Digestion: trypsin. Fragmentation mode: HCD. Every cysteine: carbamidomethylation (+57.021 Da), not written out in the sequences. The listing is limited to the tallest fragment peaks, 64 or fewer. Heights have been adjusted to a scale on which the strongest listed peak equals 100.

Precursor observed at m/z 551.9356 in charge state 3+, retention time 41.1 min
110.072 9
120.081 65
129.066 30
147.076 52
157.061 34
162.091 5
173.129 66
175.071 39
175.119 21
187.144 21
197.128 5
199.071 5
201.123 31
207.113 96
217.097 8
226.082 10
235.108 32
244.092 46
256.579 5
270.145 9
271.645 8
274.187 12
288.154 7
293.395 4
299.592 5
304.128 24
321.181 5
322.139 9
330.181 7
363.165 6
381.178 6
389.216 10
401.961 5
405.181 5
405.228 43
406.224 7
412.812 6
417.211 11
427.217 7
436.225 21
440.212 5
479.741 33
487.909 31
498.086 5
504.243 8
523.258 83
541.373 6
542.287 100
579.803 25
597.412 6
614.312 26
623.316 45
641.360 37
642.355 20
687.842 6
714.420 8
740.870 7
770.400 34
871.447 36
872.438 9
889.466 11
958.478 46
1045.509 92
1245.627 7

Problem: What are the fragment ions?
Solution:
110.072 → imm. H
120.081 → imm. F
147.076 → a2
157.061 → b2-18
173.129 → int(SL-28)
175.071 → b2
175.119 → y1
201.123 → int(SL)
207.113 → int(SF-28)
217.097 → int(SF-18)
235.108 → int(SF)
244.092 → b3-18
270.145 → int(SLS-18)
271.645 → y4^2
274.187 → y2
288.154 → int(SLS)
304.128 → int(SSF-18)
321.181 → y5^2
322.139 → int(SSF)
405.228 → y3
427.217 → y7-18^2
436.225 → y7^2
479.741 → y8^2
523.258 → y9^2
542.287 → y4
579.803 → y10^2
614.312 → y11-18^2
623.316 → y11^2
641.360 → y5
687.842 → y12-18^2
770.400 → y6
871.447 → y7
958.478 → y8
1045.509 → y9
1245.627 → y11

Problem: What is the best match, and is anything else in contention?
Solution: SSSFSLSSTEVHMVR
Certainty: 0.99
Alternatives: none close

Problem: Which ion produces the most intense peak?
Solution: For m/z 542.287, the assignment is y4: the last 4 residues (HMVR), charge 1+.

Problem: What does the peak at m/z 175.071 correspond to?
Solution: You are looking at b2 at m/z 175.071, which corresponds to the first 2 residues (SS), charge 1+.